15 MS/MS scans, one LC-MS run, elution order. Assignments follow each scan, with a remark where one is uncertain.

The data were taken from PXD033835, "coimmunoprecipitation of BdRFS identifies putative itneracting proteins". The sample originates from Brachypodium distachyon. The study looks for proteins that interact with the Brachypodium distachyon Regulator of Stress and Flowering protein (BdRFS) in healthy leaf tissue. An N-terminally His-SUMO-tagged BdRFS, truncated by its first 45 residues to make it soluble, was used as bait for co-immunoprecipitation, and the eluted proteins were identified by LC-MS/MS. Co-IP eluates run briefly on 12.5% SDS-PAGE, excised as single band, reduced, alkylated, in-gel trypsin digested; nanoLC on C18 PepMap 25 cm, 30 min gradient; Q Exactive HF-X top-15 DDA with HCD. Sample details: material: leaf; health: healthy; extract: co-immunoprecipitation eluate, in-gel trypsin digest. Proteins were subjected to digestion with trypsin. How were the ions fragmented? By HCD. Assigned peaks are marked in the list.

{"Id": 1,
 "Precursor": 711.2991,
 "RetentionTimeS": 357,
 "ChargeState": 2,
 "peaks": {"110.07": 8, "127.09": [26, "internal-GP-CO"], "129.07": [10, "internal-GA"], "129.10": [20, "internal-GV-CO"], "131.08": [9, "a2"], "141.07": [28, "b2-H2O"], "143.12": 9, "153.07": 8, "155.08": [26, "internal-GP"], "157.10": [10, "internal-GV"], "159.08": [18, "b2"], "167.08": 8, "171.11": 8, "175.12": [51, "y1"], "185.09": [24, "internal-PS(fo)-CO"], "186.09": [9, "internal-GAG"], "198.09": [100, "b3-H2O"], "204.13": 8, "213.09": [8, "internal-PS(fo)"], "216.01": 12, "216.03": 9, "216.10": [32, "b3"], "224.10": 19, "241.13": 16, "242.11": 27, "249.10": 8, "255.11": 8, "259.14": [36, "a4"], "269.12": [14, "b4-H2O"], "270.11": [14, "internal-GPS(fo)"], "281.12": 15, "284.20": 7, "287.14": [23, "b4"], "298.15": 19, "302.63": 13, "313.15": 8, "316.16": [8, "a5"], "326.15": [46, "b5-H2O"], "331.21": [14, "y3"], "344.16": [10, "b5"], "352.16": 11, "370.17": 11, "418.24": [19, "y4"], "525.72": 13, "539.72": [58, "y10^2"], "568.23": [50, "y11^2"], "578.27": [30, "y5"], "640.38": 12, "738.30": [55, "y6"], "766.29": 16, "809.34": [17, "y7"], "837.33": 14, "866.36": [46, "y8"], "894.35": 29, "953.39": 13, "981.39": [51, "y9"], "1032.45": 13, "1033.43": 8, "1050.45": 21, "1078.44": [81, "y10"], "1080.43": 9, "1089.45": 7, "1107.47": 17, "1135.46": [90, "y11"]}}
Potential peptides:
- GTGAGPS(fo)GAC(cam)C(cam)SGVR (fairly confident, 85%)
Cleavages seen: 12 of 14; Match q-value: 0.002; Source protein: Non-specific lipid-transfer protein (LOC100828244, I1IV09); Position in protein: 44-58

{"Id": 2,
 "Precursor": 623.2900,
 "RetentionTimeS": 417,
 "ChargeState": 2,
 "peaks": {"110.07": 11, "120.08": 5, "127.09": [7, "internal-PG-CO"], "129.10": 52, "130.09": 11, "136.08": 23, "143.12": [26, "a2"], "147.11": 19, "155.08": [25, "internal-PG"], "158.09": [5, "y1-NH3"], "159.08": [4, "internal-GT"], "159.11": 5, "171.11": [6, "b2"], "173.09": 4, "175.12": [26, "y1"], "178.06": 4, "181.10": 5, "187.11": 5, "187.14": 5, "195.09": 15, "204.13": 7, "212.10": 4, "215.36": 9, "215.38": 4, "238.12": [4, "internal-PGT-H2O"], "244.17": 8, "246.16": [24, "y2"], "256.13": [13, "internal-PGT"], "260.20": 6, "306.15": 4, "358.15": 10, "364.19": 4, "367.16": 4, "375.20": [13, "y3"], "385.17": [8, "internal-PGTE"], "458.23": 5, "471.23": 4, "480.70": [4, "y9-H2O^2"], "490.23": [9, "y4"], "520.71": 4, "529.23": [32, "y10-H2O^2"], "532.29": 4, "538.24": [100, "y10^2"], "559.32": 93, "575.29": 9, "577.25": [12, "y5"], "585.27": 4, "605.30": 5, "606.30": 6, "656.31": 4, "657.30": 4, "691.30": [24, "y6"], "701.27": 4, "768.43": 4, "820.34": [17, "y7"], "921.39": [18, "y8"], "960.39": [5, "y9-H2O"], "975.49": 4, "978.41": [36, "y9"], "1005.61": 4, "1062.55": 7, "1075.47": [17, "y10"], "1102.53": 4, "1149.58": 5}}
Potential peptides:
- GLPGTENSDEAR (confident, 99%)
Cleavages seen: 10 of 11; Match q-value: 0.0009; Source protein: Uncharacterized protein (BRADI_1g25430v3, A0A2K2DL14); Position in protein: 137-148; Cleavage: one end was not made by the enzyme

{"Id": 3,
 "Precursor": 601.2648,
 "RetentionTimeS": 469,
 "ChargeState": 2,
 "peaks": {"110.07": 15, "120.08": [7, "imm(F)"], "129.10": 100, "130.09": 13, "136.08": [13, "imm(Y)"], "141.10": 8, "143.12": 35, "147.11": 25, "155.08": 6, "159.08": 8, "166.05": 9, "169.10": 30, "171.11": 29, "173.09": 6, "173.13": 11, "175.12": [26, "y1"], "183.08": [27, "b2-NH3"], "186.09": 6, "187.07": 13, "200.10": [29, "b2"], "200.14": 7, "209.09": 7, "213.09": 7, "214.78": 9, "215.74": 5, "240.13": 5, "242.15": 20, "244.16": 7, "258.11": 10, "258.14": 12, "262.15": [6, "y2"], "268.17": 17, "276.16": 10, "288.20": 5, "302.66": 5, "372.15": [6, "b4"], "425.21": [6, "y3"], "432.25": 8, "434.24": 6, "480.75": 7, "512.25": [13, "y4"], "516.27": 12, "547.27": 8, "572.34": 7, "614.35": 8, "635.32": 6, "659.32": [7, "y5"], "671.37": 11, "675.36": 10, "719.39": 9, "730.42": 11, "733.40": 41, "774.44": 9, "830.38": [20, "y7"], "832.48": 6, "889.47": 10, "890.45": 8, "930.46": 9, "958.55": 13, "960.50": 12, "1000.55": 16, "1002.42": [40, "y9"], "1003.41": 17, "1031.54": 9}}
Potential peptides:
- AQGN(deam)GNFSYSR (fairly confident, 95%)
Cleavages seen: 7 of 10; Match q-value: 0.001; Source protein: Protein THYLAKOID FORMATION1, chloroplastic (LOC100839581, A0A0Q3RRV6); Position in protein: 184-194

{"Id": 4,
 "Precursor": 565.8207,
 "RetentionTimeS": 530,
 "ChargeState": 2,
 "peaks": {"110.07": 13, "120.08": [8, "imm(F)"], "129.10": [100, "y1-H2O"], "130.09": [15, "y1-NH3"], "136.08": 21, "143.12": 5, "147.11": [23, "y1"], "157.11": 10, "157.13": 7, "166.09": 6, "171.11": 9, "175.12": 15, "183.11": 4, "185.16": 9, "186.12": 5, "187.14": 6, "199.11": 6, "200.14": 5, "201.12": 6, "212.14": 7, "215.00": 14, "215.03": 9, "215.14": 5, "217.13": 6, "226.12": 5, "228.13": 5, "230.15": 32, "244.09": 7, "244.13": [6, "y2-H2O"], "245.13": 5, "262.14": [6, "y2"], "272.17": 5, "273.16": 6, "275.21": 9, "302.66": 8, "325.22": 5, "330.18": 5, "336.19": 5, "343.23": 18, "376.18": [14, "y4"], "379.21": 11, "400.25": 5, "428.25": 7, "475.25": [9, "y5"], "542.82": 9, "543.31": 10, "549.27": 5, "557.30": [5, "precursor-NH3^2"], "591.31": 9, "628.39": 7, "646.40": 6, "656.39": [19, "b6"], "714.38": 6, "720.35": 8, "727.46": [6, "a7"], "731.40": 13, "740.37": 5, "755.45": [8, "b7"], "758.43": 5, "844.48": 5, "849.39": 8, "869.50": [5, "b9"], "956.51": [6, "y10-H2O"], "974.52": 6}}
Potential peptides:
- RPFAAIVGGS(fo)K (fairly confident, 90%)
Cleavages seen: 4 of 10; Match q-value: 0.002; Source protein: Phosphoglycerate kinase (LOC100831948, I1HI25); Position in protein: 265-275

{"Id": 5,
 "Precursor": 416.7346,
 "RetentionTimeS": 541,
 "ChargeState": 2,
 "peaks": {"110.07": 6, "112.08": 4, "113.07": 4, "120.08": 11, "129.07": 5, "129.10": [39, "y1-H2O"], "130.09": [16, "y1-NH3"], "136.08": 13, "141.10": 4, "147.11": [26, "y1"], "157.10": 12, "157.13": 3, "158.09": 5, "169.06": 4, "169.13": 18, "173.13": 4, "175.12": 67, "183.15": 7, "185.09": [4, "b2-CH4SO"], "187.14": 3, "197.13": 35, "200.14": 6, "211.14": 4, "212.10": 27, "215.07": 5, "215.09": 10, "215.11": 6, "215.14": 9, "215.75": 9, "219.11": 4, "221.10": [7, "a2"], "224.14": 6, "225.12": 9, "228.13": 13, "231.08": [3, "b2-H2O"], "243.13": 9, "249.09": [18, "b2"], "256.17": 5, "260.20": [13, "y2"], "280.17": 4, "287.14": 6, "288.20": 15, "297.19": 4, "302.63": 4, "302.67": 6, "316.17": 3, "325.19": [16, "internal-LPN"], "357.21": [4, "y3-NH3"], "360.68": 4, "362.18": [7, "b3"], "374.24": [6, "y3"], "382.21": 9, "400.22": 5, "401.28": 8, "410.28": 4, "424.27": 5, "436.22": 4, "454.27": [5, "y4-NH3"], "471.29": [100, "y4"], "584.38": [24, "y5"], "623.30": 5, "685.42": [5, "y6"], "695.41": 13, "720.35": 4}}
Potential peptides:
- M(ox)TLPNIK (confident, 99%)
Cleavages seen: 6 of 6; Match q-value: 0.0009; Cleavage: one end was not made by the enzyme

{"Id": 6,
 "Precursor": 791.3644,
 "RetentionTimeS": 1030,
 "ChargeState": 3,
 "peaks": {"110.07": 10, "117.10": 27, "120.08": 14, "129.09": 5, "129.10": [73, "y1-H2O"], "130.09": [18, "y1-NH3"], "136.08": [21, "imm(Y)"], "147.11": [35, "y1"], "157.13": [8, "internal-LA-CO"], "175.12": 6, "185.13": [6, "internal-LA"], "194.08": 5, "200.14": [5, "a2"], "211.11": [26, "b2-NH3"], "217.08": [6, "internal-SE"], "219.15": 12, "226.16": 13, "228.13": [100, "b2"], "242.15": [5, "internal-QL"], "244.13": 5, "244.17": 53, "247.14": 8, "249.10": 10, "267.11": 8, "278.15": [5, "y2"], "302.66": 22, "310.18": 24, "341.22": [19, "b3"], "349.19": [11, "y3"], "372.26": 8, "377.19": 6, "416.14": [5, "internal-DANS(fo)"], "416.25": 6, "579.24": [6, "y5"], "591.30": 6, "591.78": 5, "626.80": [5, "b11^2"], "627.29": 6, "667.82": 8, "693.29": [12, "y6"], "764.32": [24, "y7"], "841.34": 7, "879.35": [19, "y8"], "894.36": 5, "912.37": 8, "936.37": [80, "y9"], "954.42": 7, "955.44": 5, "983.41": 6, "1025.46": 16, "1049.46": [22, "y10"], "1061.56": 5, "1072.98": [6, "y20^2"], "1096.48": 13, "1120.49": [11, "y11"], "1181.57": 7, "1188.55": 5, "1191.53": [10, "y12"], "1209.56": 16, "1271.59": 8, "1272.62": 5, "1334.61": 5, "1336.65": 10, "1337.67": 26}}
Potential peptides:
- VQLADKYM(ox)SEAALGDANS(fo)DAMK (fairly confident, 85%)
Cleavages seen: 13 of 21; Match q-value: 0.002; Source protein: Ribulose bisphosphate carboxylase/oxygenase activase, chloroplastic (LOC100836073, I1IJ15); Position in protein: 401-422

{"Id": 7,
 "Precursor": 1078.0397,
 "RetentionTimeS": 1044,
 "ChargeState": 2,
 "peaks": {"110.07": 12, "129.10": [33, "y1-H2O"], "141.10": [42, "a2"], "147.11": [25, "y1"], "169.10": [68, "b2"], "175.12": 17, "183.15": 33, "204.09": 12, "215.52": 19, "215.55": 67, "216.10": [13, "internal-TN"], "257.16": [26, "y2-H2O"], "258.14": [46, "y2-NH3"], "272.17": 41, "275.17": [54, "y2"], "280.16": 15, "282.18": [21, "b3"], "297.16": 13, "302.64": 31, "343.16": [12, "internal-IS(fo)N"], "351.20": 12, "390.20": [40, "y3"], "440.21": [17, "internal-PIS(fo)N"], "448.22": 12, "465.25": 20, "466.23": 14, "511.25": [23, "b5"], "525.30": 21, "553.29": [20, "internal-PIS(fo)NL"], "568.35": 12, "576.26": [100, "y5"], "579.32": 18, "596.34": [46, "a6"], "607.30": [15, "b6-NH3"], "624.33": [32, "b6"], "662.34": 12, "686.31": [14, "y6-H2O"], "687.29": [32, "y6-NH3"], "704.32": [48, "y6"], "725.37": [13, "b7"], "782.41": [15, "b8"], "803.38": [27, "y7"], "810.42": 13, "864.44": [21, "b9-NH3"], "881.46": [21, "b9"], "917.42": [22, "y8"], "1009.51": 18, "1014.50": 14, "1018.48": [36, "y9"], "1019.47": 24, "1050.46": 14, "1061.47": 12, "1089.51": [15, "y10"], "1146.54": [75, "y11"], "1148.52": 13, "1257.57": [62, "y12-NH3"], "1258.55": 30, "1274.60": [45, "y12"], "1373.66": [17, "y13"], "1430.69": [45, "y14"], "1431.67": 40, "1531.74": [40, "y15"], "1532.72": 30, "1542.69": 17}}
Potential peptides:
- APIS(fo)NLTGVQGATNVQGEDQK (tentative, 45%)
- APISNLT(fo)GVQGATNVQGEDQK (doubtful, 25%)
The doubt is over which residue is modified.

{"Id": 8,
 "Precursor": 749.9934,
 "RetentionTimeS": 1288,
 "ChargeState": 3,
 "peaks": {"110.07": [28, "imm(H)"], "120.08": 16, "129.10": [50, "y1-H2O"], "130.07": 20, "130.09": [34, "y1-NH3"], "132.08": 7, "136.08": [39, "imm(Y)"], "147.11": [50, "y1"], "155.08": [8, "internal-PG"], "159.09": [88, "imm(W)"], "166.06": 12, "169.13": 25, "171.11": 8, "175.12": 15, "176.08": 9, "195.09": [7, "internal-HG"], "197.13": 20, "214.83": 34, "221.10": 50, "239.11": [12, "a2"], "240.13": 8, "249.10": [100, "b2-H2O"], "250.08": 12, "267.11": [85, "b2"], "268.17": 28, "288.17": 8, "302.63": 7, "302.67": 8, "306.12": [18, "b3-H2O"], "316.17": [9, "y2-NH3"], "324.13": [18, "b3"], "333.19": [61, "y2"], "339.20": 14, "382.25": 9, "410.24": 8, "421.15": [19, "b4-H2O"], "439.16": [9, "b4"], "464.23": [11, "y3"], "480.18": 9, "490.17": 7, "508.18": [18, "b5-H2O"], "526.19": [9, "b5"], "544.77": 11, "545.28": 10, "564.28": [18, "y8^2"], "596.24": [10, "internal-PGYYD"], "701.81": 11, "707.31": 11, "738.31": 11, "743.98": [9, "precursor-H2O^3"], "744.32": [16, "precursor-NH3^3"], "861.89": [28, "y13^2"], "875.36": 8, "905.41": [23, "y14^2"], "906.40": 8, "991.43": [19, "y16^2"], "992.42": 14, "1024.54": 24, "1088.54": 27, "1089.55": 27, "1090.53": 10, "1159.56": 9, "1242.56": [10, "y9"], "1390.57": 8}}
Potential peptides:
- EHGN(deam)SPGYYDGRYWTMWK (confident, 99%)
Cleavages seen: 9 of 17; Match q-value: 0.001; Source protein: Ribulose bisphosphate carboxylase small subunit, chloroplastic (LOC100845819, I1I3X4); Position in protein: 100-117

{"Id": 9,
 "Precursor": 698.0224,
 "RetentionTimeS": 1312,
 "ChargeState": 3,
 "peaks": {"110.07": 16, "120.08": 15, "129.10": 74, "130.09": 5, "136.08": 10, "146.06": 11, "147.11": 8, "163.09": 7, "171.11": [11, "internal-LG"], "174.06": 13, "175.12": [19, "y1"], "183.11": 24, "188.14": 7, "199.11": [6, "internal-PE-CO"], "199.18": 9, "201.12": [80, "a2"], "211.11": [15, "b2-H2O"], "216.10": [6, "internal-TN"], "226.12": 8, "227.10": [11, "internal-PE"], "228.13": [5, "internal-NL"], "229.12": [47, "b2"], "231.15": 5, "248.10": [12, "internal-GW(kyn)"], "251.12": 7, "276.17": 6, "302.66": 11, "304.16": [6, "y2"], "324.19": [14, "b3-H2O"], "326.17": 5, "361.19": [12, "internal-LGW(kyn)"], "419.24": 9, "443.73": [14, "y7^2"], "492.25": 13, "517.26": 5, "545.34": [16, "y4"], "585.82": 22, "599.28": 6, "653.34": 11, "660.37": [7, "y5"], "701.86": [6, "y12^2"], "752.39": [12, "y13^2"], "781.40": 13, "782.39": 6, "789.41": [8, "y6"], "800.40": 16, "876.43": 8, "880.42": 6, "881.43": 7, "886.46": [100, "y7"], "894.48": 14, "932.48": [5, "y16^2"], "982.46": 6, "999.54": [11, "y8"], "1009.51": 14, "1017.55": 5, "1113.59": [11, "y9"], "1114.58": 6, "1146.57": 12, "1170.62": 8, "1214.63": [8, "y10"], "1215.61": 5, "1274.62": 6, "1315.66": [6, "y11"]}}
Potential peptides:
- EVLGW(kyn)TSTTNLPEDLKER (fairly confident, 85%)
Cleavages seen: 13 of 17; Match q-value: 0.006; Source protein: NAD-dependent epimerase/dehydratase domain-containing protein (LOC100829026, I1H2M6); Position in protein: 342-359

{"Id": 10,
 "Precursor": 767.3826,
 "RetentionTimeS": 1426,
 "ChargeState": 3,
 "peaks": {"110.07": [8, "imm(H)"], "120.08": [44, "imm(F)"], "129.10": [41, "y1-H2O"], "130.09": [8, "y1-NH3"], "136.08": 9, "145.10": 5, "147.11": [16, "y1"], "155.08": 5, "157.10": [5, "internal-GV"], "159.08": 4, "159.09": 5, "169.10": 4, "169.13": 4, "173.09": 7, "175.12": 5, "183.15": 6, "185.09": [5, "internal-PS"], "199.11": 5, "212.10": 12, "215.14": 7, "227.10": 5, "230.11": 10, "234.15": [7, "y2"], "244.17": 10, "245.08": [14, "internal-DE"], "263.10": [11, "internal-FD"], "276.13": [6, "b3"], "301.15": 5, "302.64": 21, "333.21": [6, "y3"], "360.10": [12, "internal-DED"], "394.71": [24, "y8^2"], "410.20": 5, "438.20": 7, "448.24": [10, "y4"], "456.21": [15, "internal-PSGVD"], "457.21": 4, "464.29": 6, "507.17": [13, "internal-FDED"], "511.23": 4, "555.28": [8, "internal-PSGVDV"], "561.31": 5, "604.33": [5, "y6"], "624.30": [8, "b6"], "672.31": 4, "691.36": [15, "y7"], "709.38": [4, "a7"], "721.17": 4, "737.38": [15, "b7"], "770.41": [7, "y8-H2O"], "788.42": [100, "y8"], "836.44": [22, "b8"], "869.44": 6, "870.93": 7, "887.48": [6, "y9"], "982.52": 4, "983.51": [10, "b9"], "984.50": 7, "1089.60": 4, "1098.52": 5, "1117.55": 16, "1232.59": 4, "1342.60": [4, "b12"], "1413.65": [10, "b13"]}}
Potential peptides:
- AGFPHNIVFDEDAVPSGVDVSK (confident, 99%)
Cleavages seen: 14 of 21; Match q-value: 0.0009; Source protein: Plastocyanin (LOC100827604, I1H252); Position in protein: 92-113; Cleavage: one end was not made by the enzyme

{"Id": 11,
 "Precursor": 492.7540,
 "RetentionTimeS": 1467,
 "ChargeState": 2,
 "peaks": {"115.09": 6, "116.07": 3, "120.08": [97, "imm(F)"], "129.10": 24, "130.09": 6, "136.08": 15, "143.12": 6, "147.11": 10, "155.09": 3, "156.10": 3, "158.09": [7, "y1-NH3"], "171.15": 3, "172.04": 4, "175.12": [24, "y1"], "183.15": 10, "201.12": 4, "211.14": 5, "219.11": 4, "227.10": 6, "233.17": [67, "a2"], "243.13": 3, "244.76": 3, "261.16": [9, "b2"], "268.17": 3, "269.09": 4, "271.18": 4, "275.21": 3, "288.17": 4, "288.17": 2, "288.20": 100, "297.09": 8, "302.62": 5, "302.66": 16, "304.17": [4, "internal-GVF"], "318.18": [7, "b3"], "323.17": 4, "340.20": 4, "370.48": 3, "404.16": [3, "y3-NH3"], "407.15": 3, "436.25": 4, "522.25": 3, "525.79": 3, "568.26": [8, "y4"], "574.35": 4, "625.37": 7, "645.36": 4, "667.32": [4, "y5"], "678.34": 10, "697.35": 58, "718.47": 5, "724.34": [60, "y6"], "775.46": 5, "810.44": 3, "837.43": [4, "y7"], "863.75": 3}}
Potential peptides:
- FIGVFMS(fo)R (fairly confident, 85%)
Cleavages seen: 5 of 7; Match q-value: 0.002; Source protein: NAD-dependent epimerase/dehydratase domain-containing protein (LOC100821428, I1IIN2); Position in protein: 64-71

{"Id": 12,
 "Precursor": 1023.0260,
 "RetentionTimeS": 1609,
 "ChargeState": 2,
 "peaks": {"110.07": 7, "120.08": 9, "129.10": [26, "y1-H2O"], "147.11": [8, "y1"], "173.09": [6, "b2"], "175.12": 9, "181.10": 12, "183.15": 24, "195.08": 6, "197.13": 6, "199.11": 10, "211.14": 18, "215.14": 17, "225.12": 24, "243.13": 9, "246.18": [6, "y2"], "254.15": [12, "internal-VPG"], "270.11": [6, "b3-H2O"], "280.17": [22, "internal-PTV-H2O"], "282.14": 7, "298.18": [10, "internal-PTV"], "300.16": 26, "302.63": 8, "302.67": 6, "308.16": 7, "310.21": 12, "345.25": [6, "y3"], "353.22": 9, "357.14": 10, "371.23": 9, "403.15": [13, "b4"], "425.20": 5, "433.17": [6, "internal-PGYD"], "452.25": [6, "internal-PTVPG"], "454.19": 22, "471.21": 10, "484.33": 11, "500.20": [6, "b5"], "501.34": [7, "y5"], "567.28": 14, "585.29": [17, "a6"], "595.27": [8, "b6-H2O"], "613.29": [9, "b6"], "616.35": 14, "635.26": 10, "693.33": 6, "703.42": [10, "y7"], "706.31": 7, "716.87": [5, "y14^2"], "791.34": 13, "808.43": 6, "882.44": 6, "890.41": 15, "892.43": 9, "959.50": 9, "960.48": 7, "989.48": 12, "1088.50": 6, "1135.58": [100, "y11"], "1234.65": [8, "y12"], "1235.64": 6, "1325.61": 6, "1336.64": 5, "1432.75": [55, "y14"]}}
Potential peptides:
- ATDS(fo)PLPTVPGYDMAGVVVK (fairly confident, 85%)
Cleavages seen: 11 of 19; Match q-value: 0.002; Source protein: Enoyl reductase (ER) domain-containing protein (LOC100825430, I1I6Q9); Position in protein: 129-148

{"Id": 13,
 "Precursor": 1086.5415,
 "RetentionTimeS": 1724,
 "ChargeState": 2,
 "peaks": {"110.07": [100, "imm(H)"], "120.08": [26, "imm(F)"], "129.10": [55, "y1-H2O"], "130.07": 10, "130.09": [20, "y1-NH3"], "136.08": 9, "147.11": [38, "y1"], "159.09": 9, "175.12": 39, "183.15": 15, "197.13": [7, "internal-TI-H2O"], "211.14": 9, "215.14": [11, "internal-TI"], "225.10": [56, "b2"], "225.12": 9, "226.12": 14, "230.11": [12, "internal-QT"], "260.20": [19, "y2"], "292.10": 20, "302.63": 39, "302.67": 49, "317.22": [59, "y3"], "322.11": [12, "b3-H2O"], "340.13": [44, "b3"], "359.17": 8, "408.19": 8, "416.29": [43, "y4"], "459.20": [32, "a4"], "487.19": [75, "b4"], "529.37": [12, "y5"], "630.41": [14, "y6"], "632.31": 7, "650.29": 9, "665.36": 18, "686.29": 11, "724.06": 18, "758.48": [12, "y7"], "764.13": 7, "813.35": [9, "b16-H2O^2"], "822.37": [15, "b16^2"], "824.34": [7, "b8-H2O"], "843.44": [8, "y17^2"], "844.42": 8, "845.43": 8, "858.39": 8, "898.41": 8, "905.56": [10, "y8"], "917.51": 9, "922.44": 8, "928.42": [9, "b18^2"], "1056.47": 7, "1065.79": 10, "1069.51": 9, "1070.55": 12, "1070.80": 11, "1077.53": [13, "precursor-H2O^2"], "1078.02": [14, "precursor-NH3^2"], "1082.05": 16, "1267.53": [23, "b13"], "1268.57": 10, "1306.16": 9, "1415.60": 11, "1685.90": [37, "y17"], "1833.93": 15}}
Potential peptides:
- HSDFPGSNN(-nh3)GTGLFQTIVGLK (tentative, 50%)
- HSDFPGSN(-nh3)NGTGLFQTIVGLK (doubtful, 20%)
The doubt is over which residue is modified.

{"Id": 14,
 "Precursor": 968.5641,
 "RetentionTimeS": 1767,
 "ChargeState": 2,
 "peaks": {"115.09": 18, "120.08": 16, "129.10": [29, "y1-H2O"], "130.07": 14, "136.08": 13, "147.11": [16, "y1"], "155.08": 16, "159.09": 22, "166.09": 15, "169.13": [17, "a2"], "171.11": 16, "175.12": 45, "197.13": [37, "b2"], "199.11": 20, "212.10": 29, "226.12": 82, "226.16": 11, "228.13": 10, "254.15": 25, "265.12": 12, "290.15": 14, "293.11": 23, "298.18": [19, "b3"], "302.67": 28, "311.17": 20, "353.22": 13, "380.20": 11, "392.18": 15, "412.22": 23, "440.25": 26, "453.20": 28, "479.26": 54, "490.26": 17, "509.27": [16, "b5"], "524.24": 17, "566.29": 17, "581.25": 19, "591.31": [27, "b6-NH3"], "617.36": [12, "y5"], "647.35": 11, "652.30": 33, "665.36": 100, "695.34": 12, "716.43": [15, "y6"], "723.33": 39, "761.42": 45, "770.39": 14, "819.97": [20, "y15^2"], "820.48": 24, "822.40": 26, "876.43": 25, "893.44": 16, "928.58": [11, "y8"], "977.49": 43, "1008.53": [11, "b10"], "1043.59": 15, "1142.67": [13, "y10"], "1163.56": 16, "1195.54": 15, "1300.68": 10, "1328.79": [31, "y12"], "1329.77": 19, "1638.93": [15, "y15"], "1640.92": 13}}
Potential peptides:
- VPTPNVSVVDLVVQVS(fo)KK (fairly confident, 85%)
Cleavages seen: 9 of 17; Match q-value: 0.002; Source protein: Glyceraldehyde-3-phosphate dehydrogenase (LOC100846055, A0A0Q3GPX9); Position in protein: 310-327

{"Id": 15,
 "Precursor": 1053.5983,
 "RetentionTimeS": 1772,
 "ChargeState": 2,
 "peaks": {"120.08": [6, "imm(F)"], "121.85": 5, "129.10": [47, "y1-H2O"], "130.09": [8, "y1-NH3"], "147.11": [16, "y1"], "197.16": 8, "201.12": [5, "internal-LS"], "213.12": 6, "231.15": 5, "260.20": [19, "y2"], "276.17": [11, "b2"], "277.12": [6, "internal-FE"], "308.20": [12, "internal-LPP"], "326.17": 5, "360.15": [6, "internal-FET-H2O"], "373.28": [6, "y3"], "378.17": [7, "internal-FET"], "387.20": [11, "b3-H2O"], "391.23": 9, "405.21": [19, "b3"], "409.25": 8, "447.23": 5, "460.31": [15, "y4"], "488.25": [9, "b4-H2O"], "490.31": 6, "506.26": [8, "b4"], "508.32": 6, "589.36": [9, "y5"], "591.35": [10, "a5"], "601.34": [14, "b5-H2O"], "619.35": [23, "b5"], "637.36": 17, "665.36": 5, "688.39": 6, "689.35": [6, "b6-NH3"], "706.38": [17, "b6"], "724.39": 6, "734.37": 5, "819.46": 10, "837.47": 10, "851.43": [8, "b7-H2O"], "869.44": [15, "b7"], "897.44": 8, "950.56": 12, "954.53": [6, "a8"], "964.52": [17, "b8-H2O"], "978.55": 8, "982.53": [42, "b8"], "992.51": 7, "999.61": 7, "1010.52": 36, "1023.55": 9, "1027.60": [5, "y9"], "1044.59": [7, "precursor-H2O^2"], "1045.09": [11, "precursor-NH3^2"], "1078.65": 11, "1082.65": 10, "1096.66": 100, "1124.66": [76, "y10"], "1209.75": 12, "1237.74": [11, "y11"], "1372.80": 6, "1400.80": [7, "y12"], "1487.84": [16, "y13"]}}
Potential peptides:
- KFETLSYLPPLT(fo)VESLLK (leaning, 70%)
- KFETLS(fo)YLPPLTVESLLK (doubtful, 5%)
The doubt is over which residue is modified.